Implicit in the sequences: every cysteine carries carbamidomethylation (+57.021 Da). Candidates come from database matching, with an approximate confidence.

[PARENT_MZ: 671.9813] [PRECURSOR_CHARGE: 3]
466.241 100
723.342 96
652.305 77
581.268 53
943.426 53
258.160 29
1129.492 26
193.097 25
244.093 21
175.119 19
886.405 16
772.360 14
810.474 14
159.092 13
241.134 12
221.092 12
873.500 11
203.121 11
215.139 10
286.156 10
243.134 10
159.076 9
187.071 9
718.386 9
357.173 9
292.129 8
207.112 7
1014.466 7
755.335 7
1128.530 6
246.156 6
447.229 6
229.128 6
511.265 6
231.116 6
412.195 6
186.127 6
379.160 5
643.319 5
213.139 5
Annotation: y_1 = 175.119, y_2 = 246.156, y_4 = 466.241, y_5 = 581.268, y_6 = 652.305, y_7 = 723.342, y_8 = 886.405, y_9 = 943.426, y_10 = 1014.466, y_11 = 1129.492, b_2 = 286.156, b_6 = 643.319, b_7 = 772.360, b_11 = 1128.530, y_2-NH3 = 229.128, b_4-H2O = 412.195, b_5-H2O = 511.265, b_7-NH3 = 755.335, a_2 = 258.160, internal N(deam)A-CO = 159.076, internal N(deam)A = 187.071, internal GY-CO = 193.097, internal EL-CO = 215.139, internal GY = 221.092, internal EL = 243.134, internal NE = 244.093, internal AGY = 292.129, imm. W = 159.092
Leading candidate: WVGSVNELN(deam)AGYAADGYAR (high)
Modifications: deamidation on N9; Elemental formula: C89H128N24O30; Theoretical neutral mass: 2012.9228 Da; Error: -0.4 ppm; Share of listed intensity explained: 87%; Bonds covered: 13 of 18; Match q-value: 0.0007; Residues whose order the peaks leave open: W1-V2, G3-N6, G16-Y17

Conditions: The origin of the sample is Verticillium dahliae JR2. Protease used: trypsin. The experiment used Q Exactive HF as its mass spectrometer. Note that fragments of known charge are reported as if singly charged.